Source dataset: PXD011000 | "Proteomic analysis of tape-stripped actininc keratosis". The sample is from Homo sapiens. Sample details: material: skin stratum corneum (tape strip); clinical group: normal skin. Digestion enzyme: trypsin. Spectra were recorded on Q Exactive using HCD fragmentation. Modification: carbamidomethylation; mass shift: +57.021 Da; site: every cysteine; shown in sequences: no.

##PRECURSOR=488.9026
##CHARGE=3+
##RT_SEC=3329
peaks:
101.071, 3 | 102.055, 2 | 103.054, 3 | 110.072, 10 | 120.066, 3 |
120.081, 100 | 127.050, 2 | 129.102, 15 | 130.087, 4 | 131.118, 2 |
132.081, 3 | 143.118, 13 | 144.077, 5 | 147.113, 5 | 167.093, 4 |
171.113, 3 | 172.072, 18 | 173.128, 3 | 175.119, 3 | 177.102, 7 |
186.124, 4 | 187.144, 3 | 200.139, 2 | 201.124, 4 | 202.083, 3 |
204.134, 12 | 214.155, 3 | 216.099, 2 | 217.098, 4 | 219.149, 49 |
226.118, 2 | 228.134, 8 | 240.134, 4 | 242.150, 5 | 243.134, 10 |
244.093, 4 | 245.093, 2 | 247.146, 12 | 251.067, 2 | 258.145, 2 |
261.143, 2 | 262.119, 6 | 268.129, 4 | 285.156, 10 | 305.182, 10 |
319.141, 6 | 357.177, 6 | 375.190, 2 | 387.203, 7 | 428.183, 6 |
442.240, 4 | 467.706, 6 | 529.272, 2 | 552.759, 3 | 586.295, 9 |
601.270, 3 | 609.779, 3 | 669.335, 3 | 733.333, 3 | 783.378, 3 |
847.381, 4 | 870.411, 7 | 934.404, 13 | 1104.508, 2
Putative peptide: VFNGLSNM(ox)GSHTGK (confidence 99%)
Formula: C61H97N19O21S
Calculated mass: 1463.6827 Da
Precursor error: +2.2 ppm
Protein match: Suprabasin (SBSN, Q6UWP8)
Protein positions: 68-81
Neutral mass: 1463.686 Da
Stretches of unproven order: V1-F2, G4-L5
Interpreted peaks:
  147.113 y1+
  204.134 y2+
  305.182 y3+
  442.240 y4+
  529.272 y5+
  586.295 y6+
  733.333 y7+
  847.381 y8+
  934.404 y9+
  467.706 y9++
  1104.508 y11+
  552.759 y11++
  609.779 y12++
  247.146 b2+
  129.102 y1-H2O+
  130.087 y1-NH3+
  186.124 y2-H2O+
  669.335 y7-CH4SO+
  783.378 y8-CH4SO+
  870.411 y9-CH4SO+
  601.270 y12-NH3++
  219.149 a2+
  143.118 int(GL-CO)
  144.077 int(NG-CO)
  171.113 int(GL)
  172.072 int(NG)
  173.128 int(LS-CO)
  201.124 int(LS)
  202.083 int(SN)
  240.134 int(GLS-H2O)
  258.145 int(GLS)
  262.119 int(FN)
  285.156 int(NGL)
  319.141 int(FNG)
  110.072 Imm-H
  120.081 Imm-F